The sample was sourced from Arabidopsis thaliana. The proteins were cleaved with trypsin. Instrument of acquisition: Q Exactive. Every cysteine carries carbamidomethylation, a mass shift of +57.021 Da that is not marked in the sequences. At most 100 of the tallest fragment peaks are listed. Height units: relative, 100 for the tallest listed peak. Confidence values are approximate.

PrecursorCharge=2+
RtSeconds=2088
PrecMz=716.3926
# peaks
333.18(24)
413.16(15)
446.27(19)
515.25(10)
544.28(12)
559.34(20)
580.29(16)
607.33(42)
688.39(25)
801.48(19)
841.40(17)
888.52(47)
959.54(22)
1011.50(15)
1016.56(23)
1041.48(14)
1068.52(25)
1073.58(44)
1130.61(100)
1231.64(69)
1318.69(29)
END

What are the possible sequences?
  ISTGGGASLELLEGK (99%)

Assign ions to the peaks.
mz,ion
333.18,y3
446.27,y4
559.34,y5
688.39,y6
801.48,y7
888.52,y8
959.54,y9
1016.56,y10
1073.58,y11
1130.61,y12
1231.64,y13
1318.69,y14
544.28,b7
607.33,y13-H2O 2+

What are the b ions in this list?
b7.